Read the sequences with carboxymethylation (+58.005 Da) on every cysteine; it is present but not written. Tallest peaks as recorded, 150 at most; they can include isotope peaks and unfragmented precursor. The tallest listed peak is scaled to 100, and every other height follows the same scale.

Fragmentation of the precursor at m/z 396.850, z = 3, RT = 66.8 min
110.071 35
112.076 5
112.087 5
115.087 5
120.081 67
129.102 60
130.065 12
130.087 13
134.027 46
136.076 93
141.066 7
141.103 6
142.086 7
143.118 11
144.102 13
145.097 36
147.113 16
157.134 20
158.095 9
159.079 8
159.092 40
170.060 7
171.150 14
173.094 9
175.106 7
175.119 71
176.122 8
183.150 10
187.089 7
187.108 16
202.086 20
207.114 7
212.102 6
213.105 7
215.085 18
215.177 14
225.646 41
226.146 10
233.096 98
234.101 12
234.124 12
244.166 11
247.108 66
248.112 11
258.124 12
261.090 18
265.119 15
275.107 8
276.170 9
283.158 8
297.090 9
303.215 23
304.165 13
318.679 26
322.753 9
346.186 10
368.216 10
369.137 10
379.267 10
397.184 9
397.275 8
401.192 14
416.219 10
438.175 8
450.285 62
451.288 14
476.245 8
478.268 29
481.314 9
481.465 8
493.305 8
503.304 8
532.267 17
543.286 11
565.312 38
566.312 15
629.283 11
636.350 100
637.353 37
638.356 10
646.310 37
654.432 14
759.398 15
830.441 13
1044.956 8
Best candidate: EYCVADFKR
Estimated probability: 99%
Formula: C52H77N13O17S
Theoretical neutral mass: 1187.5281 Da
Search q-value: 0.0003
From protein: Threonylcarbamoyladenosine tRNA methylthiotransferase (CDKAL1, Q5VV42)
Taxon: Homo sapiens
Measured neutral mass: 1187.528 Da
Fragment ions:
- 112.087: immonium R-NH3
- 120.081: immonium F
- 136.076: immonium Y
- 158.095: y1-NH3
- 175.119: y1
- 176.122: y1 iso1
- 225.646: y3(2+)
- 226.146: y3(2+) iso1
- 265.119: a2
- 275.107: b2-H2O
- 283.158: y4(2+)
- 303.215: y2
- 318.679: y5(2+)
- 368.216: y6(2+)
- 450.285: y3
- 451.288: y3 iso1
- 565.312: y4
- 566.312: y4 iso1
- 636.350: y5
- 637.353: y5 iso1
- 638.356: y5 iso2

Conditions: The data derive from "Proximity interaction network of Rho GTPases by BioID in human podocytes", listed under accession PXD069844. The sample was obtained from Homo sapiens. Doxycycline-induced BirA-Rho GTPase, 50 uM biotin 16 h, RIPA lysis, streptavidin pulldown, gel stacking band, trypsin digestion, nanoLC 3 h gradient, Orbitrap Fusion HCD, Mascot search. Sample details: material: immortalized podocytes, streptavidin pulldown; treatment: BioID bait Cdc42; genotype: wild type. The peptides result from digestion with trypsin. Data acquired on Orbitrap Fusion.